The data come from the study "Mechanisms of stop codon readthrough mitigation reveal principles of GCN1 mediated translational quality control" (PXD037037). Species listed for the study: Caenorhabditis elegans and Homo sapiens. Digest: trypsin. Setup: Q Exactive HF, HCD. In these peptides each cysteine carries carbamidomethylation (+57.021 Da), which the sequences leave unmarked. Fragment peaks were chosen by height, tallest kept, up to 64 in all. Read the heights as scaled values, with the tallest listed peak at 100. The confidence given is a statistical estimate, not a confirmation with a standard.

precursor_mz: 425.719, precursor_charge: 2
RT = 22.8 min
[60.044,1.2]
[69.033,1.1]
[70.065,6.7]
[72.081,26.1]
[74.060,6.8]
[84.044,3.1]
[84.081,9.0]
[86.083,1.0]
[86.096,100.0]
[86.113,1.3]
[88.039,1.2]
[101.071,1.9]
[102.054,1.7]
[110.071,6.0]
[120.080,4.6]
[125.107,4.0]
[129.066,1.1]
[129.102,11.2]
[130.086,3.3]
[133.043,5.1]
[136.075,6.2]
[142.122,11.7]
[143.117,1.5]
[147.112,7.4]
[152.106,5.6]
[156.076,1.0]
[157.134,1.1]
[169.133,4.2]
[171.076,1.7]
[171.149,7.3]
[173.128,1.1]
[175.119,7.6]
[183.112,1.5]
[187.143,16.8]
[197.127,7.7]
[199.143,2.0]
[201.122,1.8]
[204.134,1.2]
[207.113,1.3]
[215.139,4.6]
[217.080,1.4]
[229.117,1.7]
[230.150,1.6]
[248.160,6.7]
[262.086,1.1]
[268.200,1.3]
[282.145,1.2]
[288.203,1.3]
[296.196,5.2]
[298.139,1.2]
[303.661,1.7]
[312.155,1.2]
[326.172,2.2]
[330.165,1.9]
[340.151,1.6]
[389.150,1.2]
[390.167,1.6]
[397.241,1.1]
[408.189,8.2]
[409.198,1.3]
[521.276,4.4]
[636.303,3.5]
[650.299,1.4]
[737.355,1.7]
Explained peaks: 147.112 = y1, 248.160 = y2, 408.189 = y3, 521.276 = y4, 636.303 = y5, 737.355 = y6, 215.139 = b2, 330.165 = b3, 129.102 = y1-18, 130.086 = y1-17, 230.150 = y2-18, 197.127 = b2-18, 312.155 = b3-18, 187.143 = a2, 201.122 = internal DL-28, 217.080 = internal TD, 229.117 = internal DL, 262.086 = internal CT, 389.150 = internal DLC, 74.060 = immonium T, 84.081 = immonium K-17, 86.096 = immonium L/I, 88.039 = immonium D, 133.043 = immonium C(cam)
Best hit: LTDLCTK (almost certain)
Calculated mass: 849.4266 Da
Intensity explained: 61%
Cleavages seen: 6 of 6
From protein: LETM1 domain-containing protein 1 (LETMD1, Q6P1Q0)
Neutral mass: 849.423 Da